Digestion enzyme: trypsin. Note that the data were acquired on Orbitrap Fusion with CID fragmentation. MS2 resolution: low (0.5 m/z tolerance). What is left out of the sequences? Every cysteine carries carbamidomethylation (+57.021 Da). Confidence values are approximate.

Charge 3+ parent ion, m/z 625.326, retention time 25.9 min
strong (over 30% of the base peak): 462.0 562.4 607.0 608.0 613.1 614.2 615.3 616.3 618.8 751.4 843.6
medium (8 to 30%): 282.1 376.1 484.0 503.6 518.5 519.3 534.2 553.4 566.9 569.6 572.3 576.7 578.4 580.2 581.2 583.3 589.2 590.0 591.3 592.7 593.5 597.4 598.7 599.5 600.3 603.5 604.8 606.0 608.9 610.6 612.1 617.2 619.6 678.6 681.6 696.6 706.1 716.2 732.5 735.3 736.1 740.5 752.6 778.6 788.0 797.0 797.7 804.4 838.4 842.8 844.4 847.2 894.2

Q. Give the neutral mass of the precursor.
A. Using (m/z − 1.00728) × 3, the mass is 1872.956 Da.

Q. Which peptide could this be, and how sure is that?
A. R(+10.01)GLGAGAGAGEESPATSLPR(+10.01)
Certainty: confident

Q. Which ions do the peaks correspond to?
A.
282.1: y(2)
562.4: b(13)(2+)
583.3: y(5)
593.5: b(7)
613.1: y(12)(2+)
740.5: b(17)(2+)
751.4: y(7)
752.6: y(7) isotope
797.0: b(18)(2+)
838.4: y(8)

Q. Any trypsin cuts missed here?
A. It has none.

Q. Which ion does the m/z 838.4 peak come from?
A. m/z 838.4: y(8), the last 8 residues (SPATSLPR), charge 1+.

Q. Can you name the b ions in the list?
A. b7, b13, b17 and b18.

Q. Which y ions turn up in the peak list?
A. y2, y5, y7, y8 and y12.